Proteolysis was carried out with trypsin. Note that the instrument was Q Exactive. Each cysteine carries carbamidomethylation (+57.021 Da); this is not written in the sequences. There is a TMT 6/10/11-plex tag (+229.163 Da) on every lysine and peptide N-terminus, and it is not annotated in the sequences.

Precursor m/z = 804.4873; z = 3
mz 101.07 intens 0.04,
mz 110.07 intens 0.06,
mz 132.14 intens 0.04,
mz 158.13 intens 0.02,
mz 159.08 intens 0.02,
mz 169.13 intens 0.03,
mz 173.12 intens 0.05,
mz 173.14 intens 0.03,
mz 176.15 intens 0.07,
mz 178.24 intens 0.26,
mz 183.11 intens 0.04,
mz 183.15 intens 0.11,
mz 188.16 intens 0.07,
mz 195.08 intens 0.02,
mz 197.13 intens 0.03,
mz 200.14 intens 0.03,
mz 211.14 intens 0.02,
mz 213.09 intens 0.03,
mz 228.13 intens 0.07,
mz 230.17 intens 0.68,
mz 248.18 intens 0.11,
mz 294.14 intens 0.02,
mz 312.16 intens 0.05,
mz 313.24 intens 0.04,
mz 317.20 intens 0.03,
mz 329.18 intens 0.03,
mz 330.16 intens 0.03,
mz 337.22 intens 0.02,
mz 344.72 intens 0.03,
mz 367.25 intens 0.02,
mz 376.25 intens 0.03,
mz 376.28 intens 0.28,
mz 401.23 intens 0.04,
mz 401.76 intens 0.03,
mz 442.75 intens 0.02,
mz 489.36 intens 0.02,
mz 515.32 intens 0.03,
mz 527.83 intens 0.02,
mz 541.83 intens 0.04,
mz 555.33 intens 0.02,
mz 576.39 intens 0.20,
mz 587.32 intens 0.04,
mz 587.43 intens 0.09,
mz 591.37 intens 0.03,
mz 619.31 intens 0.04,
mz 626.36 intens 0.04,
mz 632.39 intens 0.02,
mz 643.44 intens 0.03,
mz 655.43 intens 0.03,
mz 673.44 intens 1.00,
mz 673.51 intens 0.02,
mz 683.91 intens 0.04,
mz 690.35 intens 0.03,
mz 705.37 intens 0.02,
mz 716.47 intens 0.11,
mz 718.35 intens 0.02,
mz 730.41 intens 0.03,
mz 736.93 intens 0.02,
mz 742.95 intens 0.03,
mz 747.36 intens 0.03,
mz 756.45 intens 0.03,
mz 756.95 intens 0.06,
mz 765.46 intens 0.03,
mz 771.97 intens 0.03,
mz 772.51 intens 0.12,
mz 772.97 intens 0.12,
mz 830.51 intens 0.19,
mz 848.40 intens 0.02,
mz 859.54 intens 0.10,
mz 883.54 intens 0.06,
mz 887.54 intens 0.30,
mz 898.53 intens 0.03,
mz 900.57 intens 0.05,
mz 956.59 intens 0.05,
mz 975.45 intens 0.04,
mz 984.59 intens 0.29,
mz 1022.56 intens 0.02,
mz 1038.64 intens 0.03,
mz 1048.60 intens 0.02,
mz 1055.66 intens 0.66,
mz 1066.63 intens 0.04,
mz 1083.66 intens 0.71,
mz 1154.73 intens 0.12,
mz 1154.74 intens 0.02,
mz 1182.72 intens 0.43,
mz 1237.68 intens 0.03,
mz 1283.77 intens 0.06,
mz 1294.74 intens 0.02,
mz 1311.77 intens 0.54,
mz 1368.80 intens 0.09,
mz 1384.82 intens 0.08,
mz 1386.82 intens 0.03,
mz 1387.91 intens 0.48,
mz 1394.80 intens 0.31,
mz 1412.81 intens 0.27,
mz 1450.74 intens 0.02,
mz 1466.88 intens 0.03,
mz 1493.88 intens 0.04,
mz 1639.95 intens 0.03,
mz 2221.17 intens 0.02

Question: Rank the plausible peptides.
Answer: KENGPVVETVQVPLSK (0.98)

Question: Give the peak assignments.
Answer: {"y4": 673.44, "b6": 1083.66, "cleaved tag": 230.17, "a6": 1055.66, "b8": 1311.77, "b7": 1182.72, "b9-H2O": 1394.80, "b4": 887.54, "b5": 984.59, "y1": 376.28, "b9": 1412.81, "y3": 576.39, "b3": 830.51, "a7": 1154.73, "y5": 772.51, "b2": 716.47, "int PL-CO": 183.15, "a4": 859.54, "b1": 587.43, "a9": 1384.82, "int VQ": 228.13, "y6-NH3": 883.54, "a8": 1283.77, "a5": 956.59, "int VET-H2O": 312.16, "y6": 900.57, "b6-NH3": 1066.63, "b10-H2O": 1493.88, "int VQ-CO": 200.14, "int PV": 197.13, "b11": 1639.95, "int VET": 330.16, "y4-H2O": 655.43, "int TVQ": 329.18, "b10++": 756.45, "int PL": 211.14, "b8-NH3": 1294.74}

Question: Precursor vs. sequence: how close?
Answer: A theoretical m/z of 804.4874 puts the error at -0.1 ppm.

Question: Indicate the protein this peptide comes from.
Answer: Polyribonucleotide nucleotidyltransferase 1, mitochondrial (PNPT1, Q8TCS8), residues 601 to 616.

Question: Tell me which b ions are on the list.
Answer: b1, b2, b3, b4, b5, b6, b7, b8, b9, b10 and b11.

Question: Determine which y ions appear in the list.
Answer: y1, y3, y4, y5 and y6.